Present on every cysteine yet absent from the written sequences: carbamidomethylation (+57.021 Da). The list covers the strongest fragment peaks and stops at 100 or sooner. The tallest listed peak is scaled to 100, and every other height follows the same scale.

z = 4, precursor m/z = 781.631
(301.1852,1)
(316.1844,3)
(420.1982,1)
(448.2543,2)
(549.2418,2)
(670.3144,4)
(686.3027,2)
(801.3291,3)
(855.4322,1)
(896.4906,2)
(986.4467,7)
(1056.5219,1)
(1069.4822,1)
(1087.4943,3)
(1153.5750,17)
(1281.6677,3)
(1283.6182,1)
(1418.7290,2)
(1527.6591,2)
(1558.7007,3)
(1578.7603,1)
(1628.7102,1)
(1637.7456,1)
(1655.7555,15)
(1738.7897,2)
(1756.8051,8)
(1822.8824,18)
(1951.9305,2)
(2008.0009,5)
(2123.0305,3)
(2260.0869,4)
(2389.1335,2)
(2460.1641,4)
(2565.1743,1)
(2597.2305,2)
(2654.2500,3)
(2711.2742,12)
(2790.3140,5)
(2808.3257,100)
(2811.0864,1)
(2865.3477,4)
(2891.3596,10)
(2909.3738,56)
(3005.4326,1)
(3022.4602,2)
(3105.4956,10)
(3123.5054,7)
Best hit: TLTPGGHAEHDGKPFCHKPCYATLFGPK
Confidence in the match: 0.99
Formula: C140H207N39O39S2
Calculated mass: 3122.4855 Da
Cleavages seen: 20 of 27
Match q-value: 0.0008
Stretches of unproven order: G12-K13, P14-F15, Y21-L24, G26-K28
Labelled peaks: 2808.3257 y25+, 2909.3738 y26+, 1822.8824 y15+, 1153.5750 y10+, 2711.2742 y24+, 2891.3596 y26-H2O+, 3123.5054 prec+, 2790.3140 y25-H2O+, 2008.0009 y17+, 2260.0869 y19+, 2460.1641 y21+, 670.3144 int PFCHK, 2654.2500 y23+, 1281.6677 y11+, 316.1844 b3+, 2123.0305 y18+, 2597.2305 y22+, 549.2418 int PGGHAE, 2389.1335 y20+, 3022.4602 y27+, 448.2543 y4+, 896.4906 y8+, 1418.7290 y12+, 1578.7603 y13+, 1283.6182 b13-H2O+, 420.1982 int PGGHA, 3005.4326 y27-NH3+, 1056.5219 y9+, 301.1852 y3+

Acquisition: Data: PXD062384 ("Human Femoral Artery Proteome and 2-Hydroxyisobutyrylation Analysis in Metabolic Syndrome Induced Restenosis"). Sample source (organism): Homo sapiens. Protease used: trypsin. The mass spectrometer was timsTOF Pro. Multiply charged fragments may be listed at their singly charged m/z, since the data were charge-deconvoluted.